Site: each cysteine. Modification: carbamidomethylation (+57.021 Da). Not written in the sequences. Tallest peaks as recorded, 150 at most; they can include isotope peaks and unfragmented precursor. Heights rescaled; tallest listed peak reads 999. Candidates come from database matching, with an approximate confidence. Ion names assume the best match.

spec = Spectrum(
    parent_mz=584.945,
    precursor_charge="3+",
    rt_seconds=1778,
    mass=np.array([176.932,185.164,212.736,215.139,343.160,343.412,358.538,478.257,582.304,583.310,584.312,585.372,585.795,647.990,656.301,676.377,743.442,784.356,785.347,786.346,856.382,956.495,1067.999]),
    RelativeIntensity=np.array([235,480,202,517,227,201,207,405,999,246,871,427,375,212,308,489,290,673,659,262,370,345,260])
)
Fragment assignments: y4 at 582.304, b7 at 785.347, b8 at 856.382, b6 at 656.301, b7 M+1 at 786.346, y4 M+1 at 583.310
Suggested sequence: DRPSAEEALSDPYFR
Est. probability: 90%
Monoisotopic mass: 1751.8115 Da; Bond coverage: 4 of 14; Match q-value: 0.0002; Neutral mass: 1751.813 Da; Order not fixed by the main ion series: D1-E6, L9-D11, P12-R15

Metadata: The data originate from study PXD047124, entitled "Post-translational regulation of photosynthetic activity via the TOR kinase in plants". The sample was prepared from Nicotiana benthamiana. Sample conditions: material: leaf; treatment: biotin labelling; extract: streptavidin enrichment of biotinylated proteins. The protein sample was treated with trypsin for digestion. These are HCD spectra acquired on Q Exactive.